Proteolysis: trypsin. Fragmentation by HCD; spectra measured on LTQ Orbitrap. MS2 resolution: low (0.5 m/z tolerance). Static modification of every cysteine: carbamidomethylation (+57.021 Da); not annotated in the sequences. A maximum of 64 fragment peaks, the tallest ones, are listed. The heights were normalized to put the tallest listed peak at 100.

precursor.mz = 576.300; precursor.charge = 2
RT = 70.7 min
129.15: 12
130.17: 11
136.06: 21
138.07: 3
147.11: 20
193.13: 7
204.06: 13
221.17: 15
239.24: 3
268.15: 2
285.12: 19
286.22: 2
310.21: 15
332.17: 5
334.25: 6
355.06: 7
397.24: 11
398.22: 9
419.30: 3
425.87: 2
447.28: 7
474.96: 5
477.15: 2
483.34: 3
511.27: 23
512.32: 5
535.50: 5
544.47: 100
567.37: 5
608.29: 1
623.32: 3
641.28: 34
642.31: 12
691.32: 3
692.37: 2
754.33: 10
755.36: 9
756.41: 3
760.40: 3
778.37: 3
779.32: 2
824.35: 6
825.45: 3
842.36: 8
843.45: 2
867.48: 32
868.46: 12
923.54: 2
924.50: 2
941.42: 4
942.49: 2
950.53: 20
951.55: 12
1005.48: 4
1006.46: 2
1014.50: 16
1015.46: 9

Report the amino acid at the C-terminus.
Lysine [K].

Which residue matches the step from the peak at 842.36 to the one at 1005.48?
It works out to 163.12, which fits tyrosine (Y) (residue mass 163.06).

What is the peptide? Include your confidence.
HM(+15.99)LLPFSYK
Reliability: 99%

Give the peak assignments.
147.11 y1+; 310.21 y2+; 397.24 y3+; 544.47 y4+; 641.28 y5+; 754.33 y6+; 867.48 y7+; 1014.50 y8+; 285.12 b2+; 398.22 b3+; 511.27 b4+; 608.29 b5+; 842.36 b7+; 1005.48 b8+; 129.15 y1-H2O+; 623.32 y5-H2O+; 824.35 b7-H2O+; 483.34 a4+; 567.37 prec-H2O++; 136.06 immonium Y; 512.32 b4+ isotope; 642.31 y5+ isotope; 825.45 b7-H2O+ isotope; 843.45 b7+ isotope; 868.46 y7+ isotope; 1006.46 b8+ isotope; 1015.46 y8+ isotope

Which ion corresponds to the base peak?
The ion y4+ gives the peak at m/z 544.47; it corresponds to the last 4 residues (FSYK), charge 1+.

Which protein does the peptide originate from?
Apolipoprotein Bb, tandem duplicate 1 isoform X1 (apobb.1, A0A8M2B7H0), residues 245 to 253.